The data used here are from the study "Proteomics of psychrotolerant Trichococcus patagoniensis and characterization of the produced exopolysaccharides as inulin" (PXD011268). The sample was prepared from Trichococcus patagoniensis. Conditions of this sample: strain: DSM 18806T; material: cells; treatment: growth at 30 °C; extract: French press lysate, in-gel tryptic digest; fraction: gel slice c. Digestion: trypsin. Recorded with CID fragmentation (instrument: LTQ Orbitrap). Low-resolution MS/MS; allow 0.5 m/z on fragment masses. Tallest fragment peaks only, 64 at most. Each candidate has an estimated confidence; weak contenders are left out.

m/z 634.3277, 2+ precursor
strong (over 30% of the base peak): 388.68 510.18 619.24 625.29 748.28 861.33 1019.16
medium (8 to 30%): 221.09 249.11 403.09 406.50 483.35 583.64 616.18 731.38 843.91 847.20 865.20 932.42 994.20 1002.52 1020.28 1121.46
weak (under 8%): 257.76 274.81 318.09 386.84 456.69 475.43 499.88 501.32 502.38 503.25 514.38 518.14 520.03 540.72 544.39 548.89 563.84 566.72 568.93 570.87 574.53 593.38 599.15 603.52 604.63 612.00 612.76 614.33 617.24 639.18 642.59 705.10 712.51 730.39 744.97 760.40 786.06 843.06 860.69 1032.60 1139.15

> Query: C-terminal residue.
K, lysine.

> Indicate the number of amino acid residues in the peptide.
The peptide has 11 residues.

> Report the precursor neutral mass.
It comes to 1266.641 Da, via (m/z − 1.00728) × 2.

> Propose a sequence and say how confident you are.
TFSAIETDKQK
Est. probability: 90%

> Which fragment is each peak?
| m/z | ion |
|---|---|
| 403.09 | y3+ +KQK |
| 518.14 | y4+ +D |
| 619.24 | y5+ +T |
| 748.28 | y6+ +E |
| 861.33 | y7+ +I |
| 932.42 | y8+ +A |
| 1019.16 | y9+ +S |
| 510.18 | y9++ |
| 583.64 | y10++ +F |
| 249.11 | b2+ +TF |
| 865.20 | b8+ |
| 1121.46 | b10+ +KQ |
| 730.39 | y6-H2O+ |
| 731.38 | y6-NH3+ |
| 1002.52 | y9-NH3+ |
| 318.09 | b3-H2O+ |
| 847.20 | b8-H2O+ |
| 221.09 | a2+ |
| 625.29 | precursor-H2O++ |
| 1020.28 | y9+ 13C |